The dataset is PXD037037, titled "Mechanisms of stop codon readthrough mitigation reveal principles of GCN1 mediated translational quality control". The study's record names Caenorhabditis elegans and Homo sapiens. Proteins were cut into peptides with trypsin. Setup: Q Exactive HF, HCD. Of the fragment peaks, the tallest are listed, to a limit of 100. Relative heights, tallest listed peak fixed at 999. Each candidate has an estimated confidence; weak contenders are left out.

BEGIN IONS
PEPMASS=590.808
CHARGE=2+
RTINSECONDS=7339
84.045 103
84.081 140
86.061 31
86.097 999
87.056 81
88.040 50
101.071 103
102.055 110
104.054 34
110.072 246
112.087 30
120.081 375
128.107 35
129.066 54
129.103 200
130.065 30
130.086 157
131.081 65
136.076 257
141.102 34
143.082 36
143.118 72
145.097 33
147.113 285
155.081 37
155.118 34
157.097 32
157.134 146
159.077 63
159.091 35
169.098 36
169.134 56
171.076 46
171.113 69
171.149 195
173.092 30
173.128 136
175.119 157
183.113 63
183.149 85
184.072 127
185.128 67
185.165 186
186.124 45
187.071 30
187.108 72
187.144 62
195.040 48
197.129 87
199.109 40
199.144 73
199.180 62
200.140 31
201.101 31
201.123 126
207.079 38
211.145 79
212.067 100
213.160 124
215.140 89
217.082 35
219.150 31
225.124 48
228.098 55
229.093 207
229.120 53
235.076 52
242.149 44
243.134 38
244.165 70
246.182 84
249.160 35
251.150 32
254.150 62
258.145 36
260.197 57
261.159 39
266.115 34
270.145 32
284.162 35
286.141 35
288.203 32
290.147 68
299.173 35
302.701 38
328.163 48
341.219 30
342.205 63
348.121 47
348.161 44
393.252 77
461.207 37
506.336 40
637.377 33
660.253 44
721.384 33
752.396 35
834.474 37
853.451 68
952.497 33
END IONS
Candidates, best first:
- NNVTDMLFVK (99%)
PTMs: none; Calculated monoisotopic mass: 1179.5958 Da; Bond coverage: 8 of 9; Taxon: Caenorhabditis elegans; Neutral mass: 1179.601 Da
Matched peaks: 84.081 K-NH3 immonium, 86.097 L/I immonium, 87.056 a1+, 88.040 D immonium, 104.054 M immonium, 120.081 F immonium, 129.103 y1-H2O+, 130.086 y1-NH3+, 147.113 y1+, 201.101 a2+, 212.067 b2-NH3+, 229.093 b2+, 246.182 y2+, 328.163 b3+, 348.121 int. TDM, 393.252 y3+, 461.207 int. TDML, 506.336 y4+, 637.377 y5+, 752.396 y6+, 853.451 y7+